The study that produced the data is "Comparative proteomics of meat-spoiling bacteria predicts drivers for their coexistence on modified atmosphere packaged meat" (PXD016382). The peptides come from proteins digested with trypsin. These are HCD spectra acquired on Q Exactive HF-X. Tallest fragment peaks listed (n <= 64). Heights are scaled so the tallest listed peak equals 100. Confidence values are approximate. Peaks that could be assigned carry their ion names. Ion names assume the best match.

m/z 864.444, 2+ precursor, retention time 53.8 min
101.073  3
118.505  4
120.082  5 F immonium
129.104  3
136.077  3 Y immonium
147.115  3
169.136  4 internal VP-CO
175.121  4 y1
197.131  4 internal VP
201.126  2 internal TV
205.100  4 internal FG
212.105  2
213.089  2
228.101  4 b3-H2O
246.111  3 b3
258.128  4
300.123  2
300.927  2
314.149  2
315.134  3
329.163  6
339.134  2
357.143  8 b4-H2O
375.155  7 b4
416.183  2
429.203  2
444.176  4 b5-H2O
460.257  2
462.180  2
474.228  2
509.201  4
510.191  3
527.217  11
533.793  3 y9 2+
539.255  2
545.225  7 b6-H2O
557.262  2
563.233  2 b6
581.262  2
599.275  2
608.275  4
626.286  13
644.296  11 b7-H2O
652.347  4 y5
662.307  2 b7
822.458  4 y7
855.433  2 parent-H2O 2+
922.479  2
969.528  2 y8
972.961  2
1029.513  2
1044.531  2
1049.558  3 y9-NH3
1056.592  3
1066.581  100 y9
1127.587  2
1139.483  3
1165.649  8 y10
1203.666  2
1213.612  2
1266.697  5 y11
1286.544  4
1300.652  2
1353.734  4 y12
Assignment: SGTESTVPFGLYNSIR [99%]
Modified residues: none
Share of listed intensity explained: 64%
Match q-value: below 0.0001
Protein: Glycerol-3-phosphate acyltransferase (plsY, A0AB35FX71)
Species: Leuconostoc gelidum
Precursor neutral mass: 1726.873 Da
Stretches of unproven order: S1-T3, G10-L11, Y12-I15